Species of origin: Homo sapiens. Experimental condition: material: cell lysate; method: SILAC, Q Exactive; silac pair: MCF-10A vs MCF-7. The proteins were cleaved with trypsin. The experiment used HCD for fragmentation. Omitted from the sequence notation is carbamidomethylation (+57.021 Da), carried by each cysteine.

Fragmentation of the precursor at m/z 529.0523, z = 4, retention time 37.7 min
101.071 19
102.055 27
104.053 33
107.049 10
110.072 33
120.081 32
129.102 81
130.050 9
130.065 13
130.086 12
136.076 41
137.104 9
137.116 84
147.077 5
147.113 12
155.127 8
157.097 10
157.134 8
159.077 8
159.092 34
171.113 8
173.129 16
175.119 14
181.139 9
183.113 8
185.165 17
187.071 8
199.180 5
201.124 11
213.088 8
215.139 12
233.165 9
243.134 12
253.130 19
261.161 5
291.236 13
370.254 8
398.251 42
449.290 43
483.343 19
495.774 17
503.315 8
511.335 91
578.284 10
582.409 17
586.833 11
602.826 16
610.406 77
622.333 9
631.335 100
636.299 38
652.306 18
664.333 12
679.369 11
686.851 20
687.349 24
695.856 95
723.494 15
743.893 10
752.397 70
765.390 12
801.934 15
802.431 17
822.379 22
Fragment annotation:
175.119,y1 +R
578.284,y5
495.774,y9^2+
602.826,y11^2+ +VD
631.335,y12^2+ +G
695.856,y13^2+ +E
752.397,y14^2+ +L
801.934,y15^2+ +V
398.251,b4
511.335,b5 +I
610.406,b6 +V
723.494,b7 +L
622.333,y12-18^2+
686.851,y13-18^2+
687.349,y13-17^2+
743.893,y14-17^2+
370.254,a4
483.343,a5
582.409,a6
129.102,int. GV-28
157.097,int. GV
159.077,int. EG-28
187.071,int. EG
215.139,int. LE-28
243.134,int. LE
101.071,imm(Q)
102.055,imm(E)
802.431,y15^2+ isotope
Best match: RGALIVLEGVDRAGKSTQSR (prob. 90%)
Mods: none
Bonds covered: 9 of 19
Protein match: Thymidylate kinase (DTYMK, P23919)
Position in protein: 5-24
Species: Homo sapiens
Observed mass: 2112.180 Da
Stretches of unproven order: R1-L4, V10-D11, R12-K15, S16-S19